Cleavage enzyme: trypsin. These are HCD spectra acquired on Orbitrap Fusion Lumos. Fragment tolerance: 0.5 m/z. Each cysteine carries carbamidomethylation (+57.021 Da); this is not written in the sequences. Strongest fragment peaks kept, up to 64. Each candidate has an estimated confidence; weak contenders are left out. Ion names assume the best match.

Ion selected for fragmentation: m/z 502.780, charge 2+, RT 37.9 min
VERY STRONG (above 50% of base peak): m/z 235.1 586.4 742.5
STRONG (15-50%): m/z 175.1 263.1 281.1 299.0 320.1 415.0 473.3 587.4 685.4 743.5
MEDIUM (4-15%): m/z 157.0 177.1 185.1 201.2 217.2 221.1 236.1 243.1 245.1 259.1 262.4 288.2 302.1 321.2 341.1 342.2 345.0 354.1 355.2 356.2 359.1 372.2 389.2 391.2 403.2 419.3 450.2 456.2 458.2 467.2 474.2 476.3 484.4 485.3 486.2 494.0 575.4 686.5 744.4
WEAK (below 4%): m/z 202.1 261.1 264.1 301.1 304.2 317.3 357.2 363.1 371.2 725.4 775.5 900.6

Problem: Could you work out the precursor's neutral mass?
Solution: 1003.545 Da. Working: subtract the proton mass 1.00728 from the m/z, then multiply by 2.

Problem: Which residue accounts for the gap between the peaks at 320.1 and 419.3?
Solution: The separation is 99.2, consistent with valine (V) at residue mass 99.1.

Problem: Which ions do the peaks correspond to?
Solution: 742.5 (y7+), 586.4 (y5+), 235.1 (a2+), 743.5 (y7+ iso1), 320.1 (b3+), 587.4 (y5+ iso1), 473.3 (y4+), 263.1 (b2+), 175.1 (y1+), 685.4 (y6+), 359.1 (y3+), 474.2 (y4+ iso1), 391.2 (a4+), 686.5 (y6+ iso1), 288.2 (y2+), 302.1 (b3-H2O+), 419.3 (b4+), 245.1 (b2-H2O+)

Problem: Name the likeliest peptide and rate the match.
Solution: DFGVLNALR
Certainty: very high, 99%
Could also be: nothing close

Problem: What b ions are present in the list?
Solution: b2, b3 and b4.